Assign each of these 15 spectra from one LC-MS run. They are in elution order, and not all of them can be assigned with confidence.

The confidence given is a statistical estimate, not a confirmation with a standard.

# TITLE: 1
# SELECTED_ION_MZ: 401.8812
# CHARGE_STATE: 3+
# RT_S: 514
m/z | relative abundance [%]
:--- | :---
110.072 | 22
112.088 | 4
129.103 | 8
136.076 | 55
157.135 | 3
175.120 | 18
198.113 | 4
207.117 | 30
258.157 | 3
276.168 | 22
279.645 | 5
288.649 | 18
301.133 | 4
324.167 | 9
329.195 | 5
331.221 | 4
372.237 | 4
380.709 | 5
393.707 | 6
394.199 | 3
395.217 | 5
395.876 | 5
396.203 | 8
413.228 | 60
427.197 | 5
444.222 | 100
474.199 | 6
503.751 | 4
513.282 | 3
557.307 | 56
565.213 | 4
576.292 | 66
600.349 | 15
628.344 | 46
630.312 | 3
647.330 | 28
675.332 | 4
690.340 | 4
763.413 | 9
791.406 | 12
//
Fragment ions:
immonium H	110.072
immonium R-NH3	112.088
immonium Y	136.076
y1	175.120
y3-H2O++	198.113
y3++	207.117
b2	258.157
y2	276.168
y4-H2O++	279.645
y4++	288.649
internal YH	301.133
y5++	324.167
b3	329.195
y6++	380.709
y3-H2O	395.217
precursor-H2O+++	395.876
b7++	396.203
y3	413.228
b4-NH3	427.197
b4	444.222
b5	557.307
y4	576.292
a6	600.349
b6	628.344
y5	647.330
a7	763.413
b7	791.406
Peptide: RTADLAYHTR, very strong
Precursor error: +5.1 ppm | Matched intensity: 92% | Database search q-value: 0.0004 | Specificity: one end was not made by the enzyme

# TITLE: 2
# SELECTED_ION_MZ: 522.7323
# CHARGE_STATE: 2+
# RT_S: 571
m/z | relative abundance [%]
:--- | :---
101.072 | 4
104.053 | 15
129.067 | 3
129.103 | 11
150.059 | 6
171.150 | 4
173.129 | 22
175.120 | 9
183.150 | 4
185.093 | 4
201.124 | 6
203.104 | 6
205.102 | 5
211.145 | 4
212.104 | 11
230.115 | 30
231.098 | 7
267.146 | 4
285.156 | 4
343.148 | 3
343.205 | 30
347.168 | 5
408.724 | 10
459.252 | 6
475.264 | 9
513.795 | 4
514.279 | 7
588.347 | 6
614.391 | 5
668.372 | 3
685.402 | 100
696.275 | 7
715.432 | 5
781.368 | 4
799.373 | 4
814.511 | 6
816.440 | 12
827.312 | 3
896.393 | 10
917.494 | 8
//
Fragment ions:
immonium M	104.053
y1	150.059
a2	173.129
b2	201.124
b8	781.368
y8-NH3	827.312
Peptide: SLGSHNANNM, weak

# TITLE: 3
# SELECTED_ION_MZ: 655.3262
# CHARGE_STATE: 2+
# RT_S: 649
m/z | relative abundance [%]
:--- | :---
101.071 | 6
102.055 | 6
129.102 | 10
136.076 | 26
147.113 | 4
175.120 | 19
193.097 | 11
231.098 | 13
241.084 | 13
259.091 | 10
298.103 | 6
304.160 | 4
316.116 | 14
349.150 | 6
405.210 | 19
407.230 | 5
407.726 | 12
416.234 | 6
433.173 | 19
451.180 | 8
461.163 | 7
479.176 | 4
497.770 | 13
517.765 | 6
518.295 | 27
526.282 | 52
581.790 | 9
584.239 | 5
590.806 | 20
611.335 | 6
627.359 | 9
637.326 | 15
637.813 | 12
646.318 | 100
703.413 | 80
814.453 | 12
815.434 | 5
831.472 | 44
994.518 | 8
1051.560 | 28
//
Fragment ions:
immonium Q	101.071
a1	102.055
immonium Y	136.076
y1	175.120
a2	231.098
b2-H2O	241.084
b2	259.091
b3-H2O	298.103
y2	304.160
b3	316.116
internal GYQ	349.150
y3	405.210
y7-H2O++	407.230
y7-NH3++	407.726
y7++	416.234
a4	451.180
b4-H2O	461.163
b4	479.176
y8++	497.770
y9-NH3++	517.765
y4	518.295
y9++	526.282
y10-H2O++	581.790
y10++	590.806
precursor-H2O++	646.318
y6	703.413
y7-NH3	814.453
y7	831.472
y8	994.518
y9	1051.560
Peptide: EEGYQGKITER, very strong
Precursor error: +5.2 ppm | Matched intensity: 86% | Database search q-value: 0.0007 | Specificity: one end was not made by the enzyme

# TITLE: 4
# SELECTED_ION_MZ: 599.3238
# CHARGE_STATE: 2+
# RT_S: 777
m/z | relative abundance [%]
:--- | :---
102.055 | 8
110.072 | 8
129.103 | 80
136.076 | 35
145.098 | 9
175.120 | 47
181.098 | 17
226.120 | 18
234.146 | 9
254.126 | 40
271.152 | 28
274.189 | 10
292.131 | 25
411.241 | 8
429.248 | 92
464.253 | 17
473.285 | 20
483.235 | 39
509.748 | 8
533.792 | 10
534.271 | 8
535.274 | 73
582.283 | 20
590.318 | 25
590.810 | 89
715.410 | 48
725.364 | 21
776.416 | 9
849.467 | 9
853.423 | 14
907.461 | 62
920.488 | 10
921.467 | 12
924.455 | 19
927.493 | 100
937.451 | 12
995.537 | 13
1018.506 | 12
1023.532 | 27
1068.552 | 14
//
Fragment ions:
immonium E	102.055
y1	175.120
b2-NH3	254.126
b2	271.152
y2	274.189
y8++	464.253
y4	473.285
b4	483.235
y9-NH3++	533.792
precursor-H2O++	590.318
precursor-NH3++	590.810
y6	715.410
b6	725.364
b7	853.423
b8	924.455
y8	927.493
a9	995.537
b9	1023.532
Peptide: NRPDLEQAVR, very strong
Precursor error: +5.7 ppm | Matched intensity: 51% | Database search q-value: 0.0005 | Specificity: one end was not made by the enzyme

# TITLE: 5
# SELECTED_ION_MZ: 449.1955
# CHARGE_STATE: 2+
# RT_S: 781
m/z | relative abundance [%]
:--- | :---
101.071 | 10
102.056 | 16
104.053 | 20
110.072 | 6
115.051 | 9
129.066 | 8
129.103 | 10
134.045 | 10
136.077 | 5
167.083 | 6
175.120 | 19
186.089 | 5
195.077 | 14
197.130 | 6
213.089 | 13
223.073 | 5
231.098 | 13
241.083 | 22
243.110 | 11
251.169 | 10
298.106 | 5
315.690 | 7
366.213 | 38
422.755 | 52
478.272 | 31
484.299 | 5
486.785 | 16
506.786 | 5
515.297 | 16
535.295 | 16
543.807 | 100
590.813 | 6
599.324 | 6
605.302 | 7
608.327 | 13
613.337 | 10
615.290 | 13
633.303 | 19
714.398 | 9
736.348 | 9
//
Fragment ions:
a1	102.056
immonium M	104.053
y1	134.045
immonium Y	136.077
a5	605.302
b5-H2O	615.290
b5	633.303
Peptide: ERPYSMD, weak

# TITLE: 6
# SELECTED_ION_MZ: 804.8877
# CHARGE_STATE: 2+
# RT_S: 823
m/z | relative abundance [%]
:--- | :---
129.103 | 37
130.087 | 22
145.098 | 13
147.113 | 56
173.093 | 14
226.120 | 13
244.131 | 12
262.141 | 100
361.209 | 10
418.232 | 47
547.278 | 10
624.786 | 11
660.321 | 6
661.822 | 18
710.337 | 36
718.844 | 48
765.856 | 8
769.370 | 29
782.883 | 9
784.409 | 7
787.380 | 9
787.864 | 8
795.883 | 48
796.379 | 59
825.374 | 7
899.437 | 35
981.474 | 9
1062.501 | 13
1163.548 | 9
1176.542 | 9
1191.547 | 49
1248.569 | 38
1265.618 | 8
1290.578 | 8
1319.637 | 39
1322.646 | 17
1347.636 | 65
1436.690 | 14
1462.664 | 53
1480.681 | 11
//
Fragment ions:
y1-H2O	129.103
y1-NH3	130.087
a2	145.098
y1	147.113
b2	173.093
y2-H2O	244.131
y2	262.141
y3	361.209
y4	418.232
y5	547.278
b12++	624.786
y12++	661.822
y6	710.337
y13++	718.844
y14++	769.370
b8	784.409
precursor-H2O++	795.883
precursor-NH3++	796.379
y7	825.374
b9	899.437
y8	981.474
b10	1062.501
a11	1163.548
b11	1191.547
b12	1248.569
y11	1265.618
a13	1319.637
y12	1322.646
b13	1347.636
y13	1436.690
b14	1462.664
Peptide: ATNGGNIRDYEGVDK, very strong
Precursor error: +4.3 ppm | Matched intensity: 92% | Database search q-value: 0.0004 | Specificity: one end was not made by the enzyme

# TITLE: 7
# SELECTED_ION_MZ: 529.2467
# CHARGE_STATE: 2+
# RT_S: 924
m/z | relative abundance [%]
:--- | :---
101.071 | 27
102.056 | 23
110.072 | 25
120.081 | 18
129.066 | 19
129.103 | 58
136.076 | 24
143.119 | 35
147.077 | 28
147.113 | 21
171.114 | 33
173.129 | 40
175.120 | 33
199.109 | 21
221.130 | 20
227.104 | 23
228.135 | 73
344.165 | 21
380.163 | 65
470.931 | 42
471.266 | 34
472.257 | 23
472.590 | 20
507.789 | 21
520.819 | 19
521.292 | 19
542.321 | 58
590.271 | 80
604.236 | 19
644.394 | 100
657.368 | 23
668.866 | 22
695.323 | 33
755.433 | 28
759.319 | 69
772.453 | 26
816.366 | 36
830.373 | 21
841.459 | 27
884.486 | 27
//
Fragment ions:
a2	101.071
immonium E	102.056
immonium H	110.072
b2	129.066
b3	228.135
y6++	380.163
y6	759.319
Peptide: AGVAPEM(+15.99)MVH, very weak or AGVAPEMM(+15.99)VH, very weak
Localization is not certain.

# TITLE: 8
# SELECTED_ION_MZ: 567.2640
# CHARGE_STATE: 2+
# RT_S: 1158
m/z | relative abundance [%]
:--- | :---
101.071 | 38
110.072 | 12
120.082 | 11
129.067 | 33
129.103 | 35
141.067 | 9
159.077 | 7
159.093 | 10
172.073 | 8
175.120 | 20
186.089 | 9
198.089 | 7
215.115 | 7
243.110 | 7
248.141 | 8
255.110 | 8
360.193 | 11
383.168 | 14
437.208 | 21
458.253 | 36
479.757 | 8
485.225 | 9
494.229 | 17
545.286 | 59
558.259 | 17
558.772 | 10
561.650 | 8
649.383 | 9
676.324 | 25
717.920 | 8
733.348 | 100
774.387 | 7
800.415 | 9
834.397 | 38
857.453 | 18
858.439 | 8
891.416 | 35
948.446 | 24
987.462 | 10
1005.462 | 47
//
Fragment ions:
a2	101.071
b2	129.067
internal GT-H2O	141.067
internal GT	159.077
immonium W	159.093
internal GGG	172.073
y1	175.120
b3	186.089
a4	215.115
b4	243.110
b6-H2O	383.168
y8-H2O++	437.208
y3	458.253
y10-H2O++	494.229
y4	545.286
precursor-H2O++	558.259
y5	676.324
y6	733.348
y7	834.397
y8	891.416
y9	948.446
y10	1005.462
Peptide: GAGGGTGMSPWR, very strong
Precursor error: +4.5 ppm | Matched intensity: 75% | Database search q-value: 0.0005 | Specificity: one end was not made by the enzyme

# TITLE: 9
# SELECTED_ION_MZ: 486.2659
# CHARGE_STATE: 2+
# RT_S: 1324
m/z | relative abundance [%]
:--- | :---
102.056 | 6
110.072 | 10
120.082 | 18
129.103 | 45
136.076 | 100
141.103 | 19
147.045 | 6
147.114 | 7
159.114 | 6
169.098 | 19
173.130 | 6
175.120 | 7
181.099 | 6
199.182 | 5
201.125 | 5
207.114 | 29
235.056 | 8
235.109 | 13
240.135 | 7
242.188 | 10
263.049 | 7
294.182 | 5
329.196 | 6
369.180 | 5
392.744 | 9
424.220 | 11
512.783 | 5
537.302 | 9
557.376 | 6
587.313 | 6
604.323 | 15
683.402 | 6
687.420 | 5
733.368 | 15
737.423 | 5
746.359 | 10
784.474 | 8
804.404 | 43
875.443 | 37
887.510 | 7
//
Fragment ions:
immonium Y	136.076
a2	207.114
b2	235.109
y3	424.220
y4	537.302
y6	737.423
Peptide: YASIIKNY, weak

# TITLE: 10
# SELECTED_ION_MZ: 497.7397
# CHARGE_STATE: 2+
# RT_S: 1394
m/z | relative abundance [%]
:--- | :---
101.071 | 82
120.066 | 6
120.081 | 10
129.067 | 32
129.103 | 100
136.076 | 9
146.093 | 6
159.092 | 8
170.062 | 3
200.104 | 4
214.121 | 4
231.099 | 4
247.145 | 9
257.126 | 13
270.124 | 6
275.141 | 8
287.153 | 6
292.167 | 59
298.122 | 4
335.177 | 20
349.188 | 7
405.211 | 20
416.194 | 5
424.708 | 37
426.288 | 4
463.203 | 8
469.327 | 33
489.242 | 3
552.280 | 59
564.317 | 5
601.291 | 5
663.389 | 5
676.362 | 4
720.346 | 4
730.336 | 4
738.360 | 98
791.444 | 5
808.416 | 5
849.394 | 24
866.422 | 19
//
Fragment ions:
a2	101.071
y1	120.066
immonium F	120.081
b2	129.067
immonium W	159.092
internal AQ	200.104
y2-H2O	231.099
b3	257.126
y3	405.211
y6-H2O++	424.708
y4	552.280
y5-H2O	720.346
y5	738.360
y6-NH3	849.394
y6	866.422
Peptide: GAQWFRET, strong
Precursor error: -2.0 ppm | Matched intensity: 56% | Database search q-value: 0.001 | Specificity: one end was not made by the enzyme

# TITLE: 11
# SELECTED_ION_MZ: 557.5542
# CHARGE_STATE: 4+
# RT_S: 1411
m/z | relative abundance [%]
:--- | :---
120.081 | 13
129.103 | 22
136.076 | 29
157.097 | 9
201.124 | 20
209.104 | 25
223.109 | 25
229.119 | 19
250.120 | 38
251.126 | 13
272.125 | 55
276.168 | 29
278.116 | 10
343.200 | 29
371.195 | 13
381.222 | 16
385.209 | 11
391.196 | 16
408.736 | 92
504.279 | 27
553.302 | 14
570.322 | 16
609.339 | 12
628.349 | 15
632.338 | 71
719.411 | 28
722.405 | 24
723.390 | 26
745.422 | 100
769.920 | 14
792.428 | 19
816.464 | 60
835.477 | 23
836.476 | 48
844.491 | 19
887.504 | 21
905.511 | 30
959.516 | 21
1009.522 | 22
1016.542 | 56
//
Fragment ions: no ion series assigned
Peptide: unidentified

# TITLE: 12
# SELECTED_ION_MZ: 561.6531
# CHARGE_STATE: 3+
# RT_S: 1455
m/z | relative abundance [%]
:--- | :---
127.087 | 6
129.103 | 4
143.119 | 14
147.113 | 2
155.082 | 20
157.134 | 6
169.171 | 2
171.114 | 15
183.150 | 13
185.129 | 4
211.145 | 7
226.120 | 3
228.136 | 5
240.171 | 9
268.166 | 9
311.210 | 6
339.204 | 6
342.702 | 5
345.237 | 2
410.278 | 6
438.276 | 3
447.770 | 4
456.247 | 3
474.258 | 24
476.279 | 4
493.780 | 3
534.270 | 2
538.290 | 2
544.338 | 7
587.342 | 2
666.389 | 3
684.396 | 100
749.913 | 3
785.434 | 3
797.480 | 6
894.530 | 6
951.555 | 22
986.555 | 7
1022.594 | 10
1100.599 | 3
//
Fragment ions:
y1-H2O	129.103
y1	147.113
a2	157.134
b2	185.129
y4	476.279
y9++	493.780
y14++	749.913
y15++	785.434
y9	986.555
y10	1100.599
Peptide: IAEGVLNPGDKLISEK, strong
Precursor error: +7.4 ppm | Matched intensity: 11% | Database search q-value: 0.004 | Specificity: one end was not made by the enzyme

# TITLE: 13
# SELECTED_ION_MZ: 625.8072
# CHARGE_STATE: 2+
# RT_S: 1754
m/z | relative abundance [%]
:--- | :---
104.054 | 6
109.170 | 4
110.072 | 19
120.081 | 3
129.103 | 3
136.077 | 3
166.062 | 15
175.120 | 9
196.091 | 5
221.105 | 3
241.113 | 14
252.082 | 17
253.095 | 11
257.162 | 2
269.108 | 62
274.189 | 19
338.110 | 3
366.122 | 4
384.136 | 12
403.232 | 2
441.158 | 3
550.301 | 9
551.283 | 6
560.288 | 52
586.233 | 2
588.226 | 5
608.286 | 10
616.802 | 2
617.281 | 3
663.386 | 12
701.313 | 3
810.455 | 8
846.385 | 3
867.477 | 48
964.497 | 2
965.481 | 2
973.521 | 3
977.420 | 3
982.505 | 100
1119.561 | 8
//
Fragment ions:
immonium M	104.054
immonium H	110.072
immonium F	120.081
y1	175.120
a2	241.113
internal HD	253.095
y2-NH3	257.162
b2	269.108
y2	274.189
b3-H2O	366.122
b3	384.136
y3	403.232
b4	441.158
y4	550.301
y9-H2O++	551.283
y9++	560.288
b5	588.226
precursor-H2O++	616.802
y5	663.386
b6	701.313
y6	810.455
y7	867.477
y8-H2O	964.497
y8-NH3	965.481
b8	977.420
y8	982.505
y9	1119.561
Peptide: MHDGFLFEVR, weak or MHDGFIFEVR, weak
Leucine and isoleucine cannot be told apart here.

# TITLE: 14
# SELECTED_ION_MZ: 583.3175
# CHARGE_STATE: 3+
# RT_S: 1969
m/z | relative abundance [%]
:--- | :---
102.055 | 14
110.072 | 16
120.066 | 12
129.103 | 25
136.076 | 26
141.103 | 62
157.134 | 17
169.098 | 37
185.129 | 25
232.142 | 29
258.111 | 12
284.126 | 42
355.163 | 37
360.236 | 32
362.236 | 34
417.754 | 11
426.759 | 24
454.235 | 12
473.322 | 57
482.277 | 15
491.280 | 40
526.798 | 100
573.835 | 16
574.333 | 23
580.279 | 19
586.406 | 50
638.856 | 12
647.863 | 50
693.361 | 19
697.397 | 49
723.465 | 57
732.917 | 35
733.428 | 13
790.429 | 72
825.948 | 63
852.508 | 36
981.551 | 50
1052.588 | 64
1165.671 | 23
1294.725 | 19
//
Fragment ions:
immonium E	102.055
immonium H	110.072
a2	141.103
internal IA-CO	157.134
b2	169.098
internal IA	185.129
y2	232.142
internal ADA	258.111
b3	284.126
b4	355.163
y3	360.236
y6++	362.236
y7-H2O++	417.754
y7++	426.759
b5	454.235
y4	473.322
y8-H2O++	482.277
y8++	491.280
y9++	526.798
y10-H2O++	574.333
y5	586.406
y11-H2O++	638.856
y11++	647.863
y12++	697.397
y6	723.465
y13++	732.917
y14++	790.429
y15++	825.948
y7	852.508
y8	981.551
y9	1052.588
y10	1165.671
y11	1294.725
Peptide: PADAVEIAEEHLLKGR, very strong
Precursor error: +2.4 ppm | Matched intensity: 90% | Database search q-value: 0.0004

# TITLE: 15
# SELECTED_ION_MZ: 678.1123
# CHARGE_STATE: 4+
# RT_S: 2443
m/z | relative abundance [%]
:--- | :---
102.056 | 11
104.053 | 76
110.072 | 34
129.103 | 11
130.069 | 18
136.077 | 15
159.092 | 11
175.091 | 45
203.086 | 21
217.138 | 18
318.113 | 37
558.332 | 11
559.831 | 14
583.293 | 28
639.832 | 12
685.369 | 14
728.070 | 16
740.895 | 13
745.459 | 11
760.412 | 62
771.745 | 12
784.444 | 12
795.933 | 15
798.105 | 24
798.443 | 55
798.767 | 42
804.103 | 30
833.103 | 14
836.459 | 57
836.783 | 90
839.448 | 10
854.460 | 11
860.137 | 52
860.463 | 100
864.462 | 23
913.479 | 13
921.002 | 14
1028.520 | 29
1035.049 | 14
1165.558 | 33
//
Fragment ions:
immonium E	102.056
immonium M	104.053
immonium H	110.072
immonium Y	136.077
immonium W	159.092
a2	175.091
b2	203.086
b3	318.113
y9++	583.293
y10++	639.832
y5	685.369
y17+++	728.070
y18+++	760.412
y6	784.444
y19+++	798.105
y19+++ M+1	798.443
y20+++	836.459
y21+++	860.137
y7	913.479
y8	1028.520
y16++	1035.049
y9	1165.558
Peptide: MADLPLRWPITHIHDEVAYYIR, strong
Precursor error: +11.2 ppm | Matched intensity: 59% | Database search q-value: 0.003 | Specificity: one end was not made by the enzyme

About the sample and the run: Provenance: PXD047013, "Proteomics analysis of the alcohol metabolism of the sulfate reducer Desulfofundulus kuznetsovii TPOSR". This one is from Desulfofundulus sp. TPOSR. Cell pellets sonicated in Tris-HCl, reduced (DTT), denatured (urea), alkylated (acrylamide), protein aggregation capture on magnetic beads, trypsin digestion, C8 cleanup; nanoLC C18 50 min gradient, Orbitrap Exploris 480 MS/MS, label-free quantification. The peptides come from proteins digested with trypsin. Measured on Orbitrap Exploris 480 (HCD).